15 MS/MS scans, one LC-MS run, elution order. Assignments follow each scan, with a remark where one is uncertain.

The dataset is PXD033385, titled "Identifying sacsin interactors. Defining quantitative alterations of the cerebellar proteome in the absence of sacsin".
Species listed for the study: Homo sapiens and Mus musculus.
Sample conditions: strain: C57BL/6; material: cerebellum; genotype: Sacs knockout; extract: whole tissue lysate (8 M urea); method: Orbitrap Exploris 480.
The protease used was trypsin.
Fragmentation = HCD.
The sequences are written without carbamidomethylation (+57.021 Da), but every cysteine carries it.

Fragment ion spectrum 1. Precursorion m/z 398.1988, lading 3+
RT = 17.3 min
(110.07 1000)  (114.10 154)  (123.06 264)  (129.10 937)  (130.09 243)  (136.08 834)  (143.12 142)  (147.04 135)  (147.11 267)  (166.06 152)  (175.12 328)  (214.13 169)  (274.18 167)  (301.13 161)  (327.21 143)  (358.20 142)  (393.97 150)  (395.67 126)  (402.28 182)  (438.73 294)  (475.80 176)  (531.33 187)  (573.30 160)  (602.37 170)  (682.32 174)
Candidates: none found

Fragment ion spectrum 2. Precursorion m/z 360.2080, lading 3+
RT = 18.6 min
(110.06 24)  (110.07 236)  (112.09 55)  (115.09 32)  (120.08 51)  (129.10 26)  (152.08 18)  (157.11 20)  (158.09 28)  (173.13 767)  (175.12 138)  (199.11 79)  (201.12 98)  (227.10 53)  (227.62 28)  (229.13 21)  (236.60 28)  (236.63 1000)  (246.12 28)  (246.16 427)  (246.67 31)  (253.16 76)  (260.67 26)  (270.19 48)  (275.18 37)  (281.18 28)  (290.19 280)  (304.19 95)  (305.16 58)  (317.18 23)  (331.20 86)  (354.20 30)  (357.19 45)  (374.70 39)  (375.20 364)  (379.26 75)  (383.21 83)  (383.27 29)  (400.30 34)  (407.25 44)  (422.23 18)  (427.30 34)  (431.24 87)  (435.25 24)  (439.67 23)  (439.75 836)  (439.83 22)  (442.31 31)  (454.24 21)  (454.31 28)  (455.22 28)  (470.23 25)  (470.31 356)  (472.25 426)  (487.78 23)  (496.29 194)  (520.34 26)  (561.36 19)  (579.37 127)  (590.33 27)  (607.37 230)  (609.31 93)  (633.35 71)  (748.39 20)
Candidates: {"SLLRHPEAR": "99%"}
Elemental formula: C46H79N17O13
Calculated mass: 1077.6043 Da
Share of listed intensity explained: 85%
Residues whose order the peaks leave open: none
Fragment assignments:
110.07 Imm-H
112.09 Imm-R-NH3
157.11 y(1)-H2O
158.09 y(1)-NH3
173.13 a(2)
175.12 y(1)
199.11 PE-CO internal
201.12 b(2)
227.10 PE internal
227.62 y(4)-H2O²⁺
229.13 y(2)-NH3
236.63 y(4)²⁺
246.16 y(2)
270.19 LR internal
304.19 b(5)²⁺
305.16 y(5)²⁺
331.20 y(8)³⁺
354.20 p-H2O³⁺
357.19 y(3)-H2O
374.70 y(6)-NH3²⁺
375.20 y(3)
383.21 y(6)²⁺
407.25 LRH internal
431.24 y(7)-NH3²⁺
439.75 y(7)²⁺
442.31 a(4)
454.24 y(4)-H2O
455.22 y(4)-NH3
470.31 b(4)
472.25 y(4)
487.78 y(8)-NH3²⁺
496.29 y(8)²⁺
579.37 a(5)
590.33 b(5)-NH3
607.37 b(5)
609.31 y(5)
748.39 y(6)-NH3

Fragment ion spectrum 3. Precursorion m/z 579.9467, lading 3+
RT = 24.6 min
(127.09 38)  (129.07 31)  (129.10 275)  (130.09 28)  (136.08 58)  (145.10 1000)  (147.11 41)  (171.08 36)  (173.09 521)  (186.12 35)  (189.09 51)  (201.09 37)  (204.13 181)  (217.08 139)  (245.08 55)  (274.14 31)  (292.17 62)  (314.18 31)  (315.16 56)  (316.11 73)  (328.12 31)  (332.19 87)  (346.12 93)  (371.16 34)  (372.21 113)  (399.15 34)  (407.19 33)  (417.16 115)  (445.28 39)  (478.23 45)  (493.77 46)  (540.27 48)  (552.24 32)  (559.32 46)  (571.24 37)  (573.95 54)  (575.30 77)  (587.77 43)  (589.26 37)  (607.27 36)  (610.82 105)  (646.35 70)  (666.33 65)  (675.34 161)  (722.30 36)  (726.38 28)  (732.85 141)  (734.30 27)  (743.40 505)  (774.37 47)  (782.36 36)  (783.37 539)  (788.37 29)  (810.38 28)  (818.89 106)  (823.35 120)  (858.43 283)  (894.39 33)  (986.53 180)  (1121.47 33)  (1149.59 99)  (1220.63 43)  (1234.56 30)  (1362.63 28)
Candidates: {"TATDEAYKDPSNLQGK": "99%"}
Elemental formula: C73H116N20O29
Calculated mass: 1736.8217 Da
Share of listed intensity explained: 90%
Residues whose order the peaks leave open: none
Fragment assignments:
129.10 y(1)-H2O
130.09 y(1)-NH3
136.08 Imm-Y
145.10 a(2)
147.11 y(1)
173.09 b(2)
186.12 y(2)-H2O
189.09 TD-CO internal
201.09 EA internal
204.13 y(2)
217.08 TD internal
245.08 DE internal
274.14 b(3)
292.17 YK internal
314.18 y(3)-H2O
315.16 y(3)-NH3
316.11 DEA internal
328.12 TDE-H2O internal
332.19 y(3)
346.12 TDE internal
371.16 b(4)-H2O
372.21 y(7)²⁺
407.19 YKD internal
417.16 ATDE internal
445.28 y(4)
478.23 AYKD internal
493.77 y(9)²⁺
559.32 y(5)
571.24 b(6)-H2O
573.95 p-H2O³⁺
575.30 y(10)²⁺
610.82 y(11)²⁺
646.35 y(6)
666.33 y(12)-H2O²⁺
675.34 y(12)²⁺
726.38 y(7)-NH3
732.85 y(13)²⁺
734.30 b(7)-H2O
743.40 y(7)
774.37 y(14)-H2O²⁺
783.37 y(14)²⁺
810.38 y(15)-NH3²⁺
818.89 y(15)²⁺
858.43 y(8)
986.53 y(9)
1149.59 y(10)
1220.63 y(11)

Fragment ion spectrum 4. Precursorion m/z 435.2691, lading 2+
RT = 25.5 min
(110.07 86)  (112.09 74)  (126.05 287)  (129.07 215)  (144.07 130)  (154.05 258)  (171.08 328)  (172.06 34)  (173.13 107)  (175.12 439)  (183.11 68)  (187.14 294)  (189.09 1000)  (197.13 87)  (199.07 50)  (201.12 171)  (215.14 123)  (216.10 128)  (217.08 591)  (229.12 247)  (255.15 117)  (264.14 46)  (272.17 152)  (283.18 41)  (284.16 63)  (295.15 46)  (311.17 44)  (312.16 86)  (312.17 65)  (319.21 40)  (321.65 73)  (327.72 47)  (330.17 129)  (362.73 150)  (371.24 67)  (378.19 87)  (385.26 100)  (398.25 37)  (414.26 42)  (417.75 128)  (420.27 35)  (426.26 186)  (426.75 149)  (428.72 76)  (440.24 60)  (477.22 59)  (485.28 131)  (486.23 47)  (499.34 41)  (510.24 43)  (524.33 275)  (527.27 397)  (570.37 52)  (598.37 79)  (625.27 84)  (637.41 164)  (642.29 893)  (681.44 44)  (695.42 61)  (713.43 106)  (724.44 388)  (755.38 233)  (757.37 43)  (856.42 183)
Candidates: {"GASIRIPR": "98%"}
Elemental formula: C37H68N14O10
Calculated mass: 868.5243 Da
Share of listed intensity explained: 31%
Residues whose order the peaks leave open: G1-A2, I4-R5
Fragment assignments:
112.09 Imm-R-NH3
129.07 b(2)
175.12 y(1)
216.10 b(3)
255.15 y(2)-NH3
272.17 y(2)
311.17 b(4)-H2O
319.21 y(5)-NH3²⁺
327.72 y(5)²⁺
362.73 y(6)-NH3²⁺
371.24 y(6)²⁺
385.26 y(3)
398.25 y(7)-NH3²⁺
426.26 p-H2O²⁺
426.75 p-NH3²⁺
485.28 b(5)
524.33 y(4)-NH3
570.37 a(6)
598.37 b(6)
637.41 y(5)-NH3
695.42 b(7)
724.44 y(6)-NH3
Probable second peptide in the scan: SELDTIDSQHR (3+), giving b(2) 217.08, y(2) 312.17, b(3) 330.17, y(3) 440.24, y(4) 527.27, y(5) 642.29, y(6) 755.38, y(7) 856.42

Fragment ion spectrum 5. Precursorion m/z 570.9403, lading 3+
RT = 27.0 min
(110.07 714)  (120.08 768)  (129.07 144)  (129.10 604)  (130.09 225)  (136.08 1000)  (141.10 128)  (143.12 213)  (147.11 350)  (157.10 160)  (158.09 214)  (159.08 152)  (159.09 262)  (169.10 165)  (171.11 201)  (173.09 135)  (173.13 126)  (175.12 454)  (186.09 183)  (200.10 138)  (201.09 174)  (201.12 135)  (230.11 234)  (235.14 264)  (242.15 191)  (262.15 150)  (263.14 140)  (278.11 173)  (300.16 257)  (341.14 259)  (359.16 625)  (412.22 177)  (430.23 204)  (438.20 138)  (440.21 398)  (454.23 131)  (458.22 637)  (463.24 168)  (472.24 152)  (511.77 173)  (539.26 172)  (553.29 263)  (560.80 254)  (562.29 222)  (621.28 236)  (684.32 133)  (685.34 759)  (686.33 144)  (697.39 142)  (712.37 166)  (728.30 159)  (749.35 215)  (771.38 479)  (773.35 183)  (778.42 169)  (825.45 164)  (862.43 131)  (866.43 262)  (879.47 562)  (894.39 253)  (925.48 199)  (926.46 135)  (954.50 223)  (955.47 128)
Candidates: unidentified

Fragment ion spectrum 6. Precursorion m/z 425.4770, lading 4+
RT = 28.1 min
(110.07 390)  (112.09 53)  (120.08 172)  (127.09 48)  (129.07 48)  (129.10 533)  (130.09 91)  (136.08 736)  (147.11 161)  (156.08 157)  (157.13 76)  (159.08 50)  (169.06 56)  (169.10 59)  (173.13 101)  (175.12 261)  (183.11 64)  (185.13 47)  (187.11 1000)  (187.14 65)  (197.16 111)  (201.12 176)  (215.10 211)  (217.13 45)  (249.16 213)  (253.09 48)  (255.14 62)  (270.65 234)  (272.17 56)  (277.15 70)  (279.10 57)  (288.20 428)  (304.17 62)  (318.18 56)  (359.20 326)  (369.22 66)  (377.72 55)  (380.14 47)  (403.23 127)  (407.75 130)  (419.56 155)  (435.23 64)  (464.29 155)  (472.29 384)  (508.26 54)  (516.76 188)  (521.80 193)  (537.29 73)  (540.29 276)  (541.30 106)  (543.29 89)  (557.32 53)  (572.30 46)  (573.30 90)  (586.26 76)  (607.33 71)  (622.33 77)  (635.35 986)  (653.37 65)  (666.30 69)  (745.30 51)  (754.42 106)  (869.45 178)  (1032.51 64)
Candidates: {"ADRENADIIREQIR": "90%"}
Elemental formula: C69H119N25O25
Calculated mass: 1697.8809 Da
Share of listed intensity explained: 15%
Residues whose order the peaks leave open: D2-N5, I9-Q12
Fragment assignments:
112.09 Imm-R-NH3
159.08 a(2)
169.06 b(2)-H2O
175.12 y(1)
272.17 y(6)³⁺
288.20 y(2)
407.75 y(6)²⁺
464.29 y(7)²⁺
521.80 y(8)²⁺
543.29 y(13)³⁺
557.32 y(9)²⁺
586.26 b(5)

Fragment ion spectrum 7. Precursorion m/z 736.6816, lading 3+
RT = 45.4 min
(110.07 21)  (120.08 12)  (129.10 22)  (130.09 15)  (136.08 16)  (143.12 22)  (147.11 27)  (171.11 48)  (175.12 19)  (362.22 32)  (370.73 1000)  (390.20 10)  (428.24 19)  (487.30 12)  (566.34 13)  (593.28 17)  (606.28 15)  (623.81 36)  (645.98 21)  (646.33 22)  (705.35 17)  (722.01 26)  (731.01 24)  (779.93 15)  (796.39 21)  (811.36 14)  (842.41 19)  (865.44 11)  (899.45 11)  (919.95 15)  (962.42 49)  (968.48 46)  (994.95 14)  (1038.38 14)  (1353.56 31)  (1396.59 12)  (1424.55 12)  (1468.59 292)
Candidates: {"TTLDRMEDFEDDPRALGAR": "90%"}
Elemental formula: C91H146N28O34S
Calculated mass: 2207.0277 Da
Share of listed intensity explained: 79%
Residues whose order the peaks leave open: T1-R5, M6-D8, F9-D11, P13-R14, A15-A18
Fragment assignments:
120.08 Imm-F
143.12 LG-CO internal
171.11 LG internal
175.12 y(1)
362.22 y(7)-NH3²⁺
370.73 y(7)²⁺
428.24 y(8)²⁺
487.30 y(5)
623.81 y(11)²⁺
731.01 p-NH3³⁺
811.36 y(14)²⁺
962.42 b(8)
994.95 y(17)-NH3²⁺
1353.56 b(11)
1468.59 b(12)

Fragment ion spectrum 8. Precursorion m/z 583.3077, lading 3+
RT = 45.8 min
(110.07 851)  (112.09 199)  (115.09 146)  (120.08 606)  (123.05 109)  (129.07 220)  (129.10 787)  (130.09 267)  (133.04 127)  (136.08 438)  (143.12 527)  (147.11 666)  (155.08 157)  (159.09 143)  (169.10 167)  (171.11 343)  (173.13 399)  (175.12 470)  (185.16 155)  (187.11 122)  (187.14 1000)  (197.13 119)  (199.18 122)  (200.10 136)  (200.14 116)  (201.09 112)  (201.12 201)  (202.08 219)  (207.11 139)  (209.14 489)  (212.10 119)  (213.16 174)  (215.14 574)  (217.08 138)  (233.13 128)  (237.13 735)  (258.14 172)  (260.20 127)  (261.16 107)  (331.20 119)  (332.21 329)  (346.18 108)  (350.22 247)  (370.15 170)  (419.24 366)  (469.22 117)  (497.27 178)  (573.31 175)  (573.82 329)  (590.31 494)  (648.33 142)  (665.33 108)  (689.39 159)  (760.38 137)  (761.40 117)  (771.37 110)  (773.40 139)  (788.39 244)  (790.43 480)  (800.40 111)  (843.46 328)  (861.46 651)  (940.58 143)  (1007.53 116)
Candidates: {"TLLGSSDNVATVSNIEK": "90%"}
Elemental formula: C73H126N20O29
Calculated mass: 1746.9000 Da
Share of listed intensity explained: 36%
Residues whose order the peaks leave open: T1-L2, L3-N8, S13-E16
Fragment assignments:
129.10 y(1)-H2O
130.09 y(1)-NH3
147.11 y(1)
187.14 a(2)
197.13 b(2)-H2O
215.14 b(2)
258.14 y(2)-H2O
590.31 y(5)
689.39 y(6)
760.38 a(8)
773.40 y(7)-NH3
788.39 b(8)
790.43 y(7)
843.46 y(8)-H2O
861.46 y(8)

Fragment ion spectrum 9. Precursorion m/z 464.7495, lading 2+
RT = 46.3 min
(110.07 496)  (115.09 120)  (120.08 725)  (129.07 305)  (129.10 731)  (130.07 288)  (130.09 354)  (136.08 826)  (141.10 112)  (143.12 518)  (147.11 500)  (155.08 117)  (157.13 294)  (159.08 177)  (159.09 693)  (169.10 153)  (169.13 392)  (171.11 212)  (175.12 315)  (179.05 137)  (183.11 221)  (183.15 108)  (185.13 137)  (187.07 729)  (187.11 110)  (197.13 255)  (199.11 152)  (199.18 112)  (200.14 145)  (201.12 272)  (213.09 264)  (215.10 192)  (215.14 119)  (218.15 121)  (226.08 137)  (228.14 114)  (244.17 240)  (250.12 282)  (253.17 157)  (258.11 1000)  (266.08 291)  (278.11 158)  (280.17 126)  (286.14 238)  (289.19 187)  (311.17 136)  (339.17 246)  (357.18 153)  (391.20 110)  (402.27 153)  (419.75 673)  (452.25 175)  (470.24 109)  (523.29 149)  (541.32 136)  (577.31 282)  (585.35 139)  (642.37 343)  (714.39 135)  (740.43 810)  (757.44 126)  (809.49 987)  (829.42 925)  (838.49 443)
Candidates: unknown

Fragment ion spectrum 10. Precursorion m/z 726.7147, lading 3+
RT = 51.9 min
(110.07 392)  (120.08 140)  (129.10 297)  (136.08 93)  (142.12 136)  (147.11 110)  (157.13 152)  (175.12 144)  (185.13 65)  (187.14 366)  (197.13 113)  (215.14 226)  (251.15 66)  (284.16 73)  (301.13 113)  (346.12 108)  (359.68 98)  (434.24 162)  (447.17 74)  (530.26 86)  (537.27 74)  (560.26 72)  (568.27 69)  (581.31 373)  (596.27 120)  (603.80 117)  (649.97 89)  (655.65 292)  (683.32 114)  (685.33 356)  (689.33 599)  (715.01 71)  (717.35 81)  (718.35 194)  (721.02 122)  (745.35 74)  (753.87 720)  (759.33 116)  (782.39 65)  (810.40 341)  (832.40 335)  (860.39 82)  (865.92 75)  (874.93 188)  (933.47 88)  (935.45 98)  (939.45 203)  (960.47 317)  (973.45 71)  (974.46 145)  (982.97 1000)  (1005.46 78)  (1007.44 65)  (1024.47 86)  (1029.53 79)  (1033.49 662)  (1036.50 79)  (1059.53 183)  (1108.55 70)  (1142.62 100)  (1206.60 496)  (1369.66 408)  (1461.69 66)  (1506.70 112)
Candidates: {"ALQQVRFEGLTGNVQFNEK": "90%"}
Elemental formula: C96H152N28O30
Calculated mass: 2177.1229 Da
Share of listed intensity explained: 16%
Residues whose order the peaks leave open: A1-L2, Q4-E8, G12-Q15, F16-E18
Fragment assignments:
120.08 Imm-F
129.10 y(1)-H2O
147.11 y(1)
157.13 a(2)
185.13 b(2)
537.27 y(4)
603.80 y(11)²⁺
933.47 y(16)²⁺
935.45 y(8)
1029.53 b(9)
1036.50 y(9)
1142.62 b(10)
1206.60 y(11)
Probable second peptide in the scan: ITSEELHYFVQNHFTSAR (3+), giving y(1) 175.12, b(2) 215.14, y(6) 718.35, y(7) 832.40, b(8) 973.45, b(12) 1461.69, y(12) 1506.70

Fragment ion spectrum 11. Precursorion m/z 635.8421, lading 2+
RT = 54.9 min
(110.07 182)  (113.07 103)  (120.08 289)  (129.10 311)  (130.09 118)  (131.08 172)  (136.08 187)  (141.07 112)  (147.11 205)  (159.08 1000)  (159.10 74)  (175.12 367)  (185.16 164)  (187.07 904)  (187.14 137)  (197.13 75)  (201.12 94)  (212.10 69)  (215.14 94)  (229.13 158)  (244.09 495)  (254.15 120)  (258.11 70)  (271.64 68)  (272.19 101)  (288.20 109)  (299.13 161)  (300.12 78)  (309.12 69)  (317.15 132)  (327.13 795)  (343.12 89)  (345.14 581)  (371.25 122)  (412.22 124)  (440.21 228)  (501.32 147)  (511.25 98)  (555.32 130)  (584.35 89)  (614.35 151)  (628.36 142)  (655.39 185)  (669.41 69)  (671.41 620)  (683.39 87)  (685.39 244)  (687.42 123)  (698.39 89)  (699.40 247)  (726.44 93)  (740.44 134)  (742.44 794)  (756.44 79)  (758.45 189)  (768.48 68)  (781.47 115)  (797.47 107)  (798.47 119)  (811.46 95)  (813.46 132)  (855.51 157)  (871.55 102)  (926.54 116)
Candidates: {"QDTLGKGPGRNK": "55%"}
Fragment assignments:
129.10 y(1)-H2O
130.09 y(1)-NH3
147.11 y(1)
212.10 GPG internal
244.09 b(2)
317.15 a(3)
327.13 b(3)-H2O
345.14 b(3)
440.21 b(4)-H2O
628.36 y(6)
756.44 y(7)
813.46 y(8)
926.54 y(9)

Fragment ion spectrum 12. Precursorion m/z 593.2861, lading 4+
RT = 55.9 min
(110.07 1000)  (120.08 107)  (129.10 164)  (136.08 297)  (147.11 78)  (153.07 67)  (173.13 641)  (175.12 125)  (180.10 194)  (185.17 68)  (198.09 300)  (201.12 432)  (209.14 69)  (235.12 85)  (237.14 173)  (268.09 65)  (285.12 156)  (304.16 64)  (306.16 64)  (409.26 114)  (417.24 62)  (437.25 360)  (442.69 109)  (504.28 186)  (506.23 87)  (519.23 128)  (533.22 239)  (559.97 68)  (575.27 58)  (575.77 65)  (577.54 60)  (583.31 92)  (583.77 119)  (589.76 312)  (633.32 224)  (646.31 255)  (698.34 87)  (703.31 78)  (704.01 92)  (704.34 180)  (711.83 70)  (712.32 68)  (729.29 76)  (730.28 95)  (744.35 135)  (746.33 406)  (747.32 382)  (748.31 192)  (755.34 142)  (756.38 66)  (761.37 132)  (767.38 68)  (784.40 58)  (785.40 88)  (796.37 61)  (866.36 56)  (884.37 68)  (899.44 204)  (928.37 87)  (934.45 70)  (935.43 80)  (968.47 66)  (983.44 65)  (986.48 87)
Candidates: {"YERDSNYHLLMSVQESLER at M+1": "90%"}
Elemental formula: C101H157N29O35S
Calculated mass: 2368.1118 Da
Share of listed intensity explained: 54%
Residues whose order the peaks leave open: Y1-Y7
Fragment assignments:
110.07 Imm-H
136.08 Imm-Y
173.13 SL-CO internal
175.12 y(1)
201.12 SL internal
304.16 y(2)
417.24 y(3)
504.28 y(4)
533.22 b(8)²⁺
589.76 b(9)²⁺
633.32 y(5)
646.31 b(10)²⁺
703.31 b(11)-NH3²⁺
711.83 b(11)²⁺
744.35 y(6)-NH3
746.33 b(12)-H2O²⁺
747.32 b(6)-H2O
755.34 b(12)²⁺
761.37 y(6)
796.37 b(13)-NH3²⁺
928.37 b(7)

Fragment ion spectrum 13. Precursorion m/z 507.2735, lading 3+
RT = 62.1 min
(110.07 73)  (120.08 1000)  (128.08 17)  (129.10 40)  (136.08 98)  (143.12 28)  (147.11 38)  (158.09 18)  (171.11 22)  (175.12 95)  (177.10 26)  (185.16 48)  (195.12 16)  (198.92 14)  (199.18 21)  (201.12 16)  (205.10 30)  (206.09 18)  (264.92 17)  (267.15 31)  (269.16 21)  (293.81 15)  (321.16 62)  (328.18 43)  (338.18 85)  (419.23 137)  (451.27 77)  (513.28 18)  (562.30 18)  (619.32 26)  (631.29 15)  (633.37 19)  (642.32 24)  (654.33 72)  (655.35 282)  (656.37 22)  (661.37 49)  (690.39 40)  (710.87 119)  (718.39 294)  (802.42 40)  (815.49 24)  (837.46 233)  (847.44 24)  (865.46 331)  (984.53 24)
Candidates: {"VLRYEGFFGLYR": "99%"}
Elemental formula: C74H106N18O17
Calculated mass: 1518.7983 Da
Share of listed intensity explained: 83%
Residues whose order the peaks leave open: R3-E5, F8-G9
Fragment assignments:
120.08 Imm-F
136.08 Imm-Y
143.12 GL-CO internal
158.09 y(1)-NH3
171.11 GL internal
175.12 y(1)
177.10 GF-CO internal
185.16 a(2)
205.10 GF internal
321.16 y(2)-NH3
328.18 y(5)²⁺
338.18 y(2)
451.27 y(3)
633.37 a(5)
654.33 y(10)²⁺
655.35 y(5)
661.37 b(5)
690.39 a(6)
710.87 y(11)²⁺
718.39 b(6)
802.42 y(6)
837.46 a(7)
847.44 b(7)-H2O
865.46 b(7)

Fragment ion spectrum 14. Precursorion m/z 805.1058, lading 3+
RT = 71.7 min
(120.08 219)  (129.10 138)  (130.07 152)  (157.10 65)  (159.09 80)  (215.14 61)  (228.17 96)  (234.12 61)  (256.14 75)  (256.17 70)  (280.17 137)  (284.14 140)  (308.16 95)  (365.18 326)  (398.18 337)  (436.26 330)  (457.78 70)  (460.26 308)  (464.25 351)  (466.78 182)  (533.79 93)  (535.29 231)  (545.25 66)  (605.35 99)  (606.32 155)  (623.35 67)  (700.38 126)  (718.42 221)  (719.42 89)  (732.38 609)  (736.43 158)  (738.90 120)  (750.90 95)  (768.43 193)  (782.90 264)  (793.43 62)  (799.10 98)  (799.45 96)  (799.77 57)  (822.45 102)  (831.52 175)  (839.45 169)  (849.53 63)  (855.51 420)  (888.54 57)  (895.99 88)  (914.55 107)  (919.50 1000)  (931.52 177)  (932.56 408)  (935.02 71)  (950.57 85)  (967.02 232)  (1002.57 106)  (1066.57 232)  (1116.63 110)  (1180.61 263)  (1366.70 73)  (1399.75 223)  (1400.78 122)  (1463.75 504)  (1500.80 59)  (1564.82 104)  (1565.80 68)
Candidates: {"QPVGVAAIITPWNFPSAM(+15.99)ITRK": "99%"}
Elemental formula: C111H177N29O29S
Calculated mass: 2412.2988 Da
Share of listed intensity explained: 82%
Residues whose order the peaks leave open: Q1-V5, S16-K22
Fragment assignments:
120.08 Imm-F
129.10 y(1)-H2O
157.10 VG internal
159.09 Imm-W
215.14 IT internal
256.14 PW-CO internal
256.17 VGV internal
284.14 PW internal
308.16 b(3)-NH3
365.18 b(4)-NH3
398.18 PWN internal
460.26 y(8)²⁺
464.25 b(5)-NH3
533.79 y(9)²⁺
535.29 b(6)-NH3
545.25 PWNF internal
605.35 b(7)-H2O
606.32 b(7)-NH3
623.35 b(7)
700.38 y(12)-CH4SO²⁺
718.42 b(8)-H2O
719.42 b(8)-NH3
732.38 y(12)²⁺
736.43 b(8)
750.90 y(13)-CH4SO²⁺
782.90 y(13)²⁺
799.10 p-H2O³⁺
822.45 y(7)
831.52 b(9)-H2O
839.45 y(14)²⁺
849.53 b(9)
855.51 y(8)-CH4SO
895.99 y(15)²⁺
919.50 y(8)
931.52 y(16)²⁺
932.56 b(10)-H2O
935.02 y(17)-CH4SO²⁺
950.57 b(10)
967.02 y(17)²⁺
1002.57 y(9)-CH4SO
1066.57 y(9)
1180.61 y(10)
1366.70 y(11)
1399.75 y(12)-CH4SO
1463.75 y(12)
1500.80 y(13)-CH4SO
1564.82 y(13)

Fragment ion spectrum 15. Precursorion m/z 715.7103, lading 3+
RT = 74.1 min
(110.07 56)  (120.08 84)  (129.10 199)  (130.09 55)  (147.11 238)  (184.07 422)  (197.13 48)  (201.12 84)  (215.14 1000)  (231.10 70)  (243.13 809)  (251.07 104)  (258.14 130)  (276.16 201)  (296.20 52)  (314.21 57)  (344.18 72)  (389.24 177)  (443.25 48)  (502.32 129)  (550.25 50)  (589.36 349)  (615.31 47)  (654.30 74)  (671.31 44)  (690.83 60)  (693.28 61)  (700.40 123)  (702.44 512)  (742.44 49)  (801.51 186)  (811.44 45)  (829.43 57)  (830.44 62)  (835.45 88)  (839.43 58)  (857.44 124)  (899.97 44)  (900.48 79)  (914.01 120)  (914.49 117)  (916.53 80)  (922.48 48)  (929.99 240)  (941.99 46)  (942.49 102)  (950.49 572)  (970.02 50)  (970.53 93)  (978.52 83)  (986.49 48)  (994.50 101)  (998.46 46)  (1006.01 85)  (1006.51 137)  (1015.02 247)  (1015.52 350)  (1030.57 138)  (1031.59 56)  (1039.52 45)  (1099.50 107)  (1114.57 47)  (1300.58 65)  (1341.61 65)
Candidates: no peptide assigned